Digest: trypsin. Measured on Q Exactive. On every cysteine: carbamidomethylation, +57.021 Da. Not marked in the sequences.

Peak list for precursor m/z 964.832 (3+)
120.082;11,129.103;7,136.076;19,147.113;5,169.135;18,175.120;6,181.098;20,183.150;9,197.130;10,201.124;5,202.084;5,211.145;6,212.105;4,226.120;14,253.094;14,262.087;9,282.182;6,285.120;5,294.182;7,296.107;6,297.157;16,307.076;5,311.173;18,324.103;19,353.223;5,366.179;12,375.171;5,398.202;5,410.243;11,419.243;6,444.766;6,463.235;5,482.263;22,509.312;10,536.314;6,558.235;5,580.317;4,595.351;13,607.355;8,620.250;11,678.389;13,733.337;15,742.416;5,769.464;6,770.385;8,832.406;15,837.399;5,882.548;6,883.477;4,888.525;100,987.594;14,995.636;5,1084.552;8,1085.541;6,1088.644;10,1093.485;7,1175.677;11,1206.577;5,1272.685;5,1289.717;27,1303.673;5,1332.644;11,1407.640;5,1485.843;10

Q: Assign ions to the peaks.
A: 147.113 (y1 +K), 294.182 (y2 +F), 536.314 (y4 +EI), 607.355 (y5 +A), 678.389 (y6 +A), 888.525 (y8 +PI), 444.766 (y8++), 987.594 (y9 +V), 1088.644 (y10 +T), 1175.677 (y11 +S), 1289.717 (y12 +N), 1485.843 (y14 +PV), 324.103 (b2 +YC), 620.250 (b5 +PQA), 733.337 (b6 +L), 832.406 (b7 +V), 1093.485 (b9 +NM[Oxidation]), 1206.577 (b10 +I), 1407.640 (b12 +SN), 129.103 (y1-H2O), 1272.685 (y12-NH3), 296.107 (a2), 169.135 (internal PV-CO), 183.150 (internal PI-CO), 197.130 (internal PV), 201.124 (internal IS), 202.084 (internal SN), 211.145 (internal PI), 212.105 (internal NP), 226.120 (internal PQ), 262.087 (internal NM[Oxidation]), 282.182 (internal PIA), 297.157 (internal PQA), 311.173 (internal NPV), 353.223 (internal PIAA), 375.171 (internal NM[Oxidation]I), 410.243 (internal PQAL), 482.263 (internal PIAAE), 509.312 (internal PQALV), 595.351 (internal PIAAEI), 120.082 (Imm-F), 136.076 (Imm-Y)

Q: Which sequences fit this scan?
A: YCPQALVNM[Oxidation]ISNPVNSTVPIAAEIFK
Assignment confidence: 0.99

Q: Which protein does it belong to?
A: Malate dehydrogenase 2, mitochondrial (At3g15020, Q9LKA3), residues 136 to 161; number of other genes with the same peptide: 3.